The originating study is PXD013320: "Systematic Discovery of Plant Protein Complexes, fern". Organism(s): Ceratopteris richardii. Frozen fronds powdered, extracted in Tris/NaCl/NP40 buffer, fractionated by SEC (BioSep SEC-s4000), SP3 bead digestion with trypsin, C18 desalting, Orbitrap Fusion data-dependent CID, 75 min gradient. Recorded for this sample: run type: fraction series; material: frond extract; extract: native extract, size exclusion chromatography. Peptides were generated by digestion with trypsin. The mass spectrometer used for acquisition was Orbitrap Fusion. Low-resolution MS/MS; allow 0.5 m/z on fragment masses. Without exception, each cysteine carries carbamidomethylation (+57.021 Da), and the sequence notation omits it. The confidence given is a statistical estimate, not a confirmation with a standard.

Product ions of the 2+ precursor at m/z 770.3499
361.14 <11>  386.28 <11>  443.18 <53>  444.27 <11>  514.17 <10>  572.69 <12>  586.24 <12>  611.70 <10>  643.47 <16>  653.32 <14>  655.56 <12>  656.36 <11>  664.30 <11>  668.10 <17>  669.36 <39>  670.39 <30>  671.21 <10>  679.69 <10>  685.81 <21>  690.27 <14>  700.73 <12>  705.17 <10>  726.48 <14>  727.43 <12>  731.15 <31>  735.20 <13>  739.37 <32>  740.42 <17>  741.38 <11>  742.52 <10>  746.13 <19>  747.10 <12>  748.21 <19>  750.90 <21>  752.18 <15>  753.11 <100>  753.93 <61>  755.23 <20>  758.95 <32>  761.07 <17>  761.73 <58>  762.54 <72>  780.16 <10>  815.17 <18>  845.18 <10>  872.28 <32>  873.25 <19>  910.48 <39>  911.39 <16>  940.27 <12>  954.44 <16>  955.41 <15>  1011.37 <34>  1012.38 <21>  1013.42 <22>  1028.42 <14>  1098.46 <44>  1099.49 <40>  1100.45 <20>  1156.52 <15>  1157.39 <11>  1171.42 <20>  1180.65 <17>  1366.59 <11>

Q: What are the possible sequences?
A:
- AVEAASGGEDYESVR (0.99)

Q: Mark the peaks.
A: prec-H2O^2+ (761.73), y10 (1098.46), y9 (1011.37), y9 13C (1012.38), y8 (954.44), b8 (643.47), y5 (653.32), b7 (586.24), y3 (361.14)

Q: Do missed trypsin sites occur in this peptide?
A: None.

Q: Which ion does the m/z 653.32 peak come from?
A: The peak at m/z 653.32 belongs to y5, i.e. the last 5 residues (YESVR), charge 1+.

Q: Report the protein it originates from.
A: Acidic leucine-rich nuclear phosphoprotein 32-related protein (KP509_38G018300, A0A8T2Q2Z2), residues 8 to 22.